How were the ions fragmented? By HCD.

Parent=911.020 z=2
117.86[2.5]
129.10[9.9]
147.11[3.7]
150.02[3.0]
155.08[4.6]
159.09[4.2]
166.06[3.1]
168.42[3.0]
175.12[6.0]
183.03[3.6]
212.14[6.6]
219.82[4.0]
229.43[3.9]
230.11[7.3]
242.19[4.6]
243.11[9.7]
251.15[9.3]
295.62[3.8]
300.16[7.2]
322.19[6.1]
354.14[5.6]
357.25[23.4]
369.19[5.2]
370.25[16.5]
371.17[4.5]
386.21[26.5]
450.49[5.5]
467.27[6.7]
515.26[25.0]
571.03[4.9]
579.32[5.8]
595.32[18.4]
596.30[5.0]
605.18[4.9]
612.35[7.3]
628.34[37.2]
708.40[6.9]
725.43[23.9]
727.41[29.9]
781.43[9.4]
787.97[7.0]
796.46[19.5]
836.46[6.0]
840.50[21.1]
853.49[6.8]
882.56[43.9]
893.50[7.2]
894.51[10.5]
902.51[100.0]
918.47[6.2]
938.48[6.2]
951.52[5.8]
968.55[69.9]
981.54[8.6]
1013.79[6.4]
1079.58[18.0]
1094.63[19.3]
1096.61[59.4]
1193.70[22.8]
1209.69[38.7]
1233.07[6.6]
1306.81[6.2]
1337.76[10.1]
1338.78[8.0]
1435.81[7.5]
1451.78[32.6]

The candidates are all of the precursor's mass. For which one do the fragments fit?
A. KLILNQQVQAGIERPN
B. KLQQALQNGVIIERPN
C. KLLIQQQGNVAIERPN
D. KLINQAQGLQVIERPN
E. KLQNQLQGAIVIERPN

Candidate E, KLQNQLQGAIVIERPN.

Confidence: very high, 99%
Explained peaks:
* 902.51 = prec-NH3 2+
* 968.55 = y9
* 1096.61 = y10
* 1209.69 = y11
* 628.34 = y5
* 1451.78 = y13
* 727.41 = y6
* 386.21 = y3
* 515.26 = y4
* 725.43 = b6
* 1193.70 = b11
* 840.50 = y7
* 796.46 = b14 2+
* 1094.63 = b10
* 595.32 = b5-NH3
* 1079.58 = y10-NH3
* 370.25 = b3
* 894.51 = y8-NH3
* 1337.76 = y12
* 243.11 = internal QN
* 781.43 = y14-H2O 2+
* 981.54 = b9
* 1435.81 = b13
* 230.11 = y2
* 612.35 = b5
* 787.97 = b14-NH3 2+
* 708.40 = b6-NH3
* 853.49 = b7
* 467.27 = b4-NH3
* 836.46 = b7-NH3
* 951.52 = y9-NH3
* 369.19 = y3-NH3
* 242.19 = b2
* 371.17 = internal QNQ